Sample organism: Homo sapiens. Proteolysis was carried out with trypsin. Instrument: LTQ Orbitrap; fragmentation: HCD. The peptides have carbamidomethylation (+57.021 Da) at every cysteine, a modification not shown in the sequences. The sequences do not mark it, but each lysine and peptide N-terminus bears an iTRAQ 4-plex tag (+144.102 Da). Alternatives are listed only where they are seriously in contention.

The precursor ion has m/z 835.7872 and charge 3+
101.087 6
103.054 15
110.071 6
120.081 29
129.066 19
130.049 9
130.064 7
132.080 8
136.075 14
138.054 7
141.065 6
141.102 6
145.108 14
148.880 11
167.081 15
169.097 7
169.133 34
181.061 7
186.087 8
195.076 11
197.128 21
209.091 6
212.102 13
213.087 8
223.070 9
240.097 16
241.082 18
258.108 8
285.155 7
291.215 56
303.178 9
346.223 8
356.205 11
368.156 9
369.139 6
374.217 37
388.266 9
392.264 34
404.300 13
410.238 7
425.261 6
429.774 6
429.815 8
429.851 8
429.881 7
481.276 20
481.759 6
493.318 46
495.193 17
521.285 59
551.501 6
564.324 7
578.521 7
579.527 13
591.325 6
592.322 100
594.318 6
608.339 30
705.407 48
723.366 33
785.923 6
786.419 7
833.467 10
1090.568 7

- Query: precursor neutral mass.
  Applying (m/z − 1.00728) × 3 yields 2504.340 Da.

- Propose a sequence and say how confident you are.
  ASAFALQEQPVVNAVIDDTTK
Assignment confidence: very strong, 99%

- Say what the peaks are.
  291.215 y1; 392.264 y2; 608.339 y4; 723.366 y5; 303.178 b2; 374.217 b3; 521.285 b4; 592.322 b5; 705.407 b6; 833.467 b7; 1090.568 b9; 356.205 b3-18; 346.223 a3; 564.324 a5; 169.133 PV-28 internal; 186.087 NA internal; 197.128 PV internal; 240.097 QE-18 internal; 258.108 QE internal; 285.155 VNA internal; 410.238 PVVN internal; 481.276 PVVNA internal; 120.081 immonium F; 145.108 tag ion